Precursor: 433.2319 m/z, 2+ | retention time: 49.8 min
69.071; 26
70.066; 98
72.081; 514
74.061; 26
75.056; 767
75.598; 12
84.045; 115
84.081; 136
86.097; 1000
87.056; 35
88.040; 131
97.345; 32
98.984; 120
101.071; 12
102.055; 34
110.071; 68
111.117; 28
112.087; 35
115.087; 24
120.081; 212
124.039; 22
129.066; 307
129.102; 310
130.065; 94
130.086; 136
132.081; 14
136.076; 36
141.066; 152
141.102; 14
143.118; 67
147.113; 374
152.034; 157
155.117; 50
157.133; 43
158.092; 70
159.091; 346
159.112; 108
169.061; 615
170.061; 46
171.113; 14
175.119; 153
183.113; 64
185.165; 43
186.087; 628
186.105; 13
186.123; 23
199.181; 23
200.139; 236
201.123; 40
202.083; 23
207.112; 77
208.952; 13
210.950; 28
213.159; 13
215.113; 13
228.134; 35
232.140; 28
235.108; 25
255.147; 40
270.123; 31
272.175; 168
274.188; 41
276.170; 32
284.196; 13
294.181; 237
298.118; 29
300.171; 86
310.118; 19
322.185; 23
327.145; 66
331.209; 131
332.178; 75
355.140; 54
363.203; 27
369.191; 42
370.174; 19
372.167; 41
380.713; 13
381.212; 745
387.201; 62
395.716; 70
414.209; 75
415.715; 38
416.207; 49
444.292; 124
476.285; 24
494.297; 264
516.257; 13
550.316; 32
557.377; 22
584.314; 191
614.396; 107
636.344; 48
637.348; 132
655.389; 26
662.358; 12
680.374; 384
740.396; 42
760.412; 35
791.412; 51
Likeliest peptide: GQWISFK - 0.99
PTMs: none
Elemental formula: C42H60N10O10
Theoretical neutral mass: 864.4494 Da
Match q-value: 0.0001
Neutral mass: 864.449 Da
Peak labels: {"84.05": "immonium Q-NH3", "84.08": "immonium K-NH3", "86.10": "immonium L/I", "101.07": "immonium Q", "120.08": "immonium F", "129.10": "y(1)-H2O", "130.09": "y(1)-NH3", "147.11": "y(1)", "158.09": "a(2)", "159.09": "immonium W", "169.06": "b(2)-NH3", "183.11": "int(IS-H2O)", "186.09": "b(2)", "201.12": "int(IS)", "207.11": "int(SF-CO)", "235.11": "int(SF)", "272.18": "int(WI-CO)", "276.17": "y(2)-H2O", "294.18": "y(2)", "300.17": "int(WI)", "332.18": "y(5)-NH3(2+)", "355.14": "b(3)-NH3", "363.20": "y(3)-H2O", "369.19": "int(WIS-H2O)", "372.17": "b(3)", "381.21": "y(3)", "387.20": "int(WIS)", "395.72": "y(6)-H2O(2+)", "476.29": "y(4)-H2O", "494.30": "y(4)", "680.37": "y(5)", "791.41": "y(6)-NH3"}

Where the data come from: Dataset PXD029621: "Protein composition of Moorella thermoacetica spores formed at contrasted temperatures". Species of origin: Moorella thermoacetica ATCC 39073. Sample details: strain: ATCC 39073; material: spores; treatment: sporulation at 55 °C; medium: meat liver agar; extract: total spore protein extract. Proteins were digested with trypsin. The fragmentation method was HCD, and the measurements were made on Exactive Plus.